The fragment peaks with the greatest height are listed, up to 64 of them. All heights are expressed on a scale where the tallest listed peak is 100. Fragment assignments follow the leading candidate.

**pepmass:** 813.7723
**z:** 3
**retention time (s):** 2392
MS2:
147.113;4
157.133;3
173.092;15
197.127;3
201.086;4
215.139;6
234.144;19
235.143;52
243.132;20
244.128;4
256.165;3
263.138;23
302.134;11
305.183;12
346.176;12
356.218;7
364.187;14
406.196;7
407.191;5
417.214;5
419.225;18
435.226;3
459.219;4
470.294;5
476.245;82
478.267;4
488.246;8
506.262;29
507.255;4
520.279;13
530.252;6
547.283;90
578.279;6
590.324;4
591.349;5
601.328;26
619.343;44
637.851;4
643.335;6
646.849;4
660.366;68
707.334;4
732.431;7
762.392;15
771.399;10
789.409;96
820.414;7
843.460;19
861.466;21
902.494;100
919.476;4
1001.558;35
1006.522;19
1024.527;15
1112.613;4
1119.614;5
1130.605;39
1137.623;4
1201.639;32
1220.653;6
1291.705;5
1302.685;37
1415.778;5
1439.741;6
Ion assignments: 147.113: y1, 234.144: y2, 305.183: y3, 419.225: y4, 476.245: y5, 547.283: y6, 660.366: y7, 789.409: y8, 902.494: y9, 1001.558: y10, 1130.605: y11, 1201.639: y12, 601.328: y12++, 1302.685: y13, 1415.778: y14, 263.138: b2, 364.187: b3, 435.226: b4, 506.262: b5, 619.343: b6, 732.431: b7, 861.466: b8, 1024.527: b9, 1137.623: b10, 459.219: y5-NH3, 530.252: y6-NH3, 643.335: y7-NH3, 771.399: y8-H2O, 1112.613: y11-H2O, 346.176: b3-H2O, 417.214: b4-H2O, 488.246: b5-H2O, 843.460: b8-H2O, 1006.522: b9-H2O, 1119.614: b10-H2O, 1220.653: b11-H2O, 1291.705: b12-H2O, 235.143: a2, 478.267: a5, 591.349: a6, 173.092: int(TA), 197.127: int(LT-H2O), 201.086: int(AE), 215.139: int(LT), 243.132: int(LE), 244.128: int(TAA), 256.165: int(AAI), 302.134: int(TAE), 356.218: int(ILE), 406.196: int(LEY), 407.191: int(YTAA)
Proposed peptide: VYTAAILEYLTAEVLELAGNASK
Conf.: 99%
Elemental formula: C111H179N25O36
Theoretical neutral mass: 2438.2945 Da
Mass error: +0.3 ppm
Matched intensity: 93%
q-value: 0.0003
Observed mass: 2438.295 Da
Termini: one end was not made by the enzyme

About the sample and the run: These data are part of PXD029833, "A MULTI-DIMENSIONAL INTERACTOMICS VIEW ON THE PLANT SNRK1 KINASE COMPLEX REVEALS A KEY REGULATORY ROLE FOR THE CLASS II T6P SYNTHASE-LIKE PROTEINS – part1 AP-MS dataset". organism=Arabidopsis thaliana. Enzyme: trypsin.